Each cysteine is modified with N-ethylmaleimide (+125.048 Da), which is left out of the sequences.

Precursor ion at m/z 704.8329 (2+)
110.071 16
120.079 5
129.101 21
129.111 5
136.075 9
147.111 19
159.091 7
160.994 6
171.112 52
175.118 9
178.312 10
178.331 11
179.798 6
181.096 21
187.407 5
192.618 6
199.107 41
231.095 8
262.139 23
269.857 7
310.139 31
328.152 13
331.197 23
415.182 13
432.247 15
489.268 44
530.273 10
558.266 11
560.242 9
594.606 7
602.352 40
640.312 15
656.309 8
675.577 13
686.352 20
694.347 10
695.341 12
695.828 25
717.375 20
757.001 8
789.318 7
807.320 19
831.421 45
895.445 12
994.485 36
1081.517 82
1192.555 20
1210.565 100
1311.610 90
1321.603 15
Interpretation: PTESYNDIGGLDK - 0.99
Monoisotopic mass: 1407.6518 Da; Matched intensity: 76%; Cleavages seen: 11 of 12; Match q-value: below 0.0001; Measured neutral mass: 1407.651 Da; Order not fixed by the main ion series: G10-L11
Peaks accounted for: y1-18 at 129.101, Imm-Y at 136.075, y1 at 147.111, a2 at 171.112, b2-18 at 181.096, b2 at 199.107, y2 at 262.139, b3-18 at 310.139, b3 at 328.152, b4 at 415.182, y4 at 432.247, y5 at 489.268, b5-18 at 560.242, y6 at 602.352, y12(2+) at 656.309, prec-18(2+) at 695.828, y7 at 717.375, b7-18 at 789.318, b7 at 807.320, y8 at 831.421, y9 at 994.485, y10 at 1081.517, y11-18 at 1192.555, y11 at 1210.565, y12 at 1311.610

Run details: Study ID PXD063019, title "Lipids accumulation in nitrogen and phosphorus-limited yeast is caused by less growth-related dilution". The study covers Yarrowia lipolytica and Rhodotorula toruloides. Experimental condition: strain: IFO0880; material: cells; method: label-free data-dependent acquisition, Orbitrap Fusion Lumos. The digest was prepared with trypsin. Fragmented by HCD.